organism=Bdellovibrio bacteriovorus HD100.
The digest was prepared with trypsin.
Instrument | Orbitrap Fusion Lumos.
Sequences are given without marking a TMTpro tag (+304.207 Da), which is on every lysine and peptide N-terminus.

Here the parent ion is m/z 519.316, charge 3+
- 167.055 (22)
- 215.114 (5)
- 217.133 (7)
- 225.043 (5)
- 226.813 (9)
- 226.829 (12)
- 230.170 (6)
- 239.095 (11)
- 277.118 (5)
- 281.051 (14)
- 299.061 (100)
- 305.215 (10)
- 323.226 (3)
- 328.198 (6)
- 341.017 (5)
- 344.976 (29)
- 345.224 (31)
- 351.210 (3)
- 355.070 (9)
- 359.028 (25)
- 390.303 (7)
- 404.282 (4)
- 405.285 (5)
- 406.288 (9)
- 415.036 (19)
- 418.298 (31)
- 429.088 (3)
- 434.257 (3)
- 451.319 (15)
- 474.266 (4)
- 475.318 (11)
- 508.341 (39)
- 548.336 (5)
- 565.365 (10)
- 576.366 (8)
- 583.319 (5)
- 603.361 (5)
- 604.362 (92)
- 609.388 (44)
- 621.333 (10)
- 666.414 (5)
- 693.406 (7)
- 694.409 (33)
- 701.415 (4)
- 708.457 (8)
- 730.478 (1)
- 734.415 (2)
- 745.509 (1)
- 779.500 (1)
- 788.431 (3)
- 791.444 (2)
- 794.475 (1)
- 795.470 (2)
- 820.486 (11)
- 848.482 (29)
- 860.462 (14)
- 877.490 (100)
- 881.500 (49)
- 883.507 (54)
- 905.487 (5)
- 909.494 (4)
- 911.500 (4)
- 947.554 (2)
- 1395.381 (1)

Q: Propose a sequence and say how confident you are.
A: {"LGEPFVTGK": "99%"}

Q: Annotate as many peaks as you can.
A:
604.36 → b3
609.39 → y3
508.34 → y2
418.30 → b1
848.48 → b5
451.32 → y1
820.49 → a5
475.32 → b2
305.22 → intact tag
576.37 → a3
708.46 → y4
390.30 → a1
701.42 → b4
947.55 → b6

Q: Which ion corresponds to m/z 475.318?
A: m/z 475.318: b2, the first 2 residues (LG), charge 1+.

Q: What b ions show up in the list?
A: b1, b2, b3, b4, b5 and b6.